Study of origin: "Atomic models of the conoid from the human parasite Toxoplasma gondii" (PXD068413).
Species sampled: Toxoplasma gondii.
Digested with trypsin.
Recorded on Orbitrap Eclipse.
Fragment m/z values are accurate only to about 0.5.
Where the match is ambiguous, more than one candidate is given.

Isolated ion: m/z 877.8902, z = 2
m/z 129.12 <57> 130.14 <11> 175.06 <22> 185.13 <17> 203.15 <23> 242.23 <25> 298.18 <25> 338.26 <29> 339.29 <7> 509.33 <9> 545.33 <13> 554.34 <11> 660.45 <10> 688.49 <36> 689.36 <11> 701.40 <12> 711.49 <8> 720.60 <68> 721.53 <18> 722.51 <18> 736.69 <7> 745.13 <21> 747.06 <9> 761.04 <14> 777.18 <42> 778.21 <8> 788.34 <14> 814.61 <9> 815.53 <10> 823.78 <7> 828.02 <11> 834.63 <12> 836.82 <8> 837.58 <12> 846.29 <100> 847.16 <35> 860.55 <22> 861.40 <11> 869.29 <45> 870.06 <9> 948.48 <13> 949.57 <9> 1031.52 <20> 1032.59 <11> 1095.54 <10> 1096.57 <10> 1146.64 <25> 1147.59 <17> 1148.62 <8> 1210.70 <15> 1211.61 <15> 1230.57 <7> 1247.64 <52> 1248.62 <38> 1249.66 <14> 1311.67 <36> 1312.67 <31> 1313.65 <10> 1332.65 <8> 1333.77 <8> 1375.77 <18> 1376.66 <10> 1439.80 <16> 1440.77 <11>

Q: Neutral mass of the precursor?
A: 1753.766 Da, the result of (m/z minus 1.00728) times 2.

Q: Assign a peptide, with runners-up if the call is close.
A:
1) TTIKTDM(+15.99)C(+57.02)SFSEYR, 99%

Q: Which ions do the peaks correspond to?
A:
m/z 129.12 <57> [?] 130.14 <11> [?] 175.06 <22> [y1 or a2] 185.13 <17> [b2-18] 203.15 <23> [b2] 242.23 <25> [?] 298.18 <25> [b3-18] 338.26 <29> [y2] 339.29 <7> [?] 509.33 <9> [?] 545.33 <13> [b5] 554.34 <11> [y4] 660.45 <10> [b6] 688.49 <36> [?] 689.36 <11> [?] 701.40 <12> [y5] 711.49 <8> [y11-18^2] 720.60 <68> [y11^2] 721.53 <18> [?] 722.51 <18> [?] 736.69 <7> [?] 745.13 <21> [?] 747.06 <9> [?] 761.04 <14> [?] 777.18 <42> [y12^2] 778.21 <8> [?] 788.34 <14> [y6] 814.61 <9> [?] 815.53 <10> [?] 823.78 <7> [?] 828.02 <11> [?] 834.63 <12> [?] 836.82 <8> [?] 837.58 <12> [?] 846.29 <100> [?] 847.16 <35> [?] 860.55 <22> [?] 861.40 <11> [?] 869.29 <45> [precursor-18^2] 870.06 <9> [?] 948.48 <13> [y7] 949.57 <9> [y7 13C] 1031.52 <20> [?] 1032.59 <11> [?] 1095.54 <10> [y8] 1096.57 <10> [?] 1146.64 <25> [?] 1147.59 <17> [?] 1148.62 <8> [?] 1210.70 <15> [y9] 1211.61 <15> [y9 13C] 1230.57 <7> [?] 1247.64 <52> [?] 1248.62 <38> [?] 1249.66 <14> [?] 1311.67 <36> [y10] 1312.67 <31> [y10 13C] 1313.65 <10> [?] 1332.65 <8> [?] 1333.77 <8> [?] 1375.77 <18> [?] 1376.66 <10> [?] 1439.80 <16> [y11] 1440.77 <11> [y11 13C]

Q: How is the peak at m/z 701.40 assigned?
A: The peak at m/z 701.40 belongs to y5, i.e. the last 5 residues (FSEYR), charge 1+.

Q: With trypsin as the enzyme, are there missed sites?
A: The peptide has 1, after K4.